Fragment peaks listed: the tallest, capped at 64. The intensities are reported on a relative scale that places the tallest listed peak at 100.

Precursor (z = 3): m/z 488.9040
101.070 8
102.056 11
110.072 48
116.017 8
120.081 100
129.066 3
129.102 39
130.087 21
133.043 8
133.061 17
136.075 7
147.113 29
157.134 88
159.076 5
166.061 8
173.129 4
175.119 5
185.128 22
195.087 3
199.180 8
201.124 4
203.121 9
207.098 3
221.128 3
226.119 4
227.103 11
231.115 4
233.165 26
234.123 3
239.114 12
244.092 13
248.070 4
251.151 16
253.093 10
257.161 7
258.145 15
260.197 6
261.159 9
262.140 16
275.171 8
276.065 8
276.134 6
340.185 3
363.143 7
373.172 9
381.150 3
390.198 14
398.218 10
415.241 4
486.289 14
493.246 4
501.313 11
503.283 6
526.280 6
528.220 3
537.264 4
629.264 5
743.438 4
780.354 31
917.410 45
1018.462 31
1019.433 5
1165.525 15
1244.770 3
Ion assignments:
147.113  y1 +K
275.171  y2 +Q
390.198  y3 +D
503.283  y4 +L
251.151  b2 +IH
398.218  b3 +F
526.280  b4 +Q
129.102  y1-H2O
130.087  y1-NH3
257.161  y2-H2O
258.145  y2-NH3
373.172  y3-NH3
101.070  immonium Q
102.056  immonium E
110.072  immonium H
120.081  immonium F
133.043  immonium C(cam)
Assignment: IHFQC(cam)EFLDQK, probability 99%
Modifications: carbamidomethylation on C5; Bonds covered: 7 of 10; Neutral mass: 1463.690 Da; Stretches of unproven order: I1-H2, C5-F7

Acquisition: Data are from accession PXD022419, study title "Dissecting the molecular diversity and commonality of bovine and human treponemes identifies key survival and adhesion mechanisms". The sample: organism: Treponema pedis; material: cell pellet. Proteins were digested with trypsin. The measurements were made on Q Exactive.